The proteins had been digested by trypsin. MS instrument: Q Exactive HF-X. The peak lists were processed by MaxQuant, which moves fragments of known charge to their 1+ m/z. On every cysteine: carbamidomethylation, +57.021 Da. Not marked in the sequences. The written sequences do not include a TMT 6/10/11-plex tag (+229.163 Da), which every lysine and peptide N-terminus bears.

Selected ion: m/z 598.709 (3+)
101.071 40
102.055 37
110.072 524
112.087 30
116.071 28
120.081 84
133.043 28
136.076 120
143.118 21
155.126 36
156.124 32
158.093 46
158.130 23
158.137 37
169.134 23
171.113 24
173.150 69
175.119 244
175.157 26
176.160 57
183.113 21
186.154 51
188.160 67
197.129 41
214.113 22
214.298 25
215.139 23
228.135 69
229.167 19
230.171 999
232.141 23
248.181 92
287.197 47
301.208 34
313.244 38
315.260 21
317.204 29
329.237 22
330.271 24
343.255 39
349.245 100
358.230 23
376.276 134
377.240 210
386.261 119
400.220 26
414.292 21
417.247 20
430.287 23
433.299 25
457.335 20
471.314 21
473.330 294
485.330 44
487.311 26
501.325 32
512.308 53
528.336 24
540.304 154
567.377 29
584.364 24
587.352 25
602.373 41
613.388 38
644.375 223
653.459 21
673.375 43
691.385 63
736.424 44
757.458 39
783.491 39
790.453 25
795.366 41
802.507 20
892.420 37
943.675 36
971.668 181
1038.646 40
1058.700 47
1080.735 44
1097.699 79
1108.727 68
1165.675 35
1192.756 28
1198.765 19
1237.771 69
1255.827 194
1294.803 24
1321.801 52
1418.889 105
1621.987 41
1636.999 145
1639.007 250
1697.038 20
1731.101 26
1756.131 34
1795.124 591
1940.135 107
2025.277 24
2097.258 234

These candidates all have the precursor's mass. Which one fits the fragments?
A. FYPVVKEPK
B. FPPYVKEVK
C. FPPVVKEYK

Chosen: A (FYPVVKEPK).

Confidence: 99%
Labelled peaks: Imm-E 102.055; Imm-F 120.081; Imm-Y 136.076; cleaved tag 230.171; a1 349.245; y1 376.276; b1 377.240; y4-H2O^2 471.314; y2 473.330; a2 512.308; b2 540.304; y3-H2O 584.364; y3 602.373; b4 736.424; y5 1058.700; b6 1192.756; b7 1321.801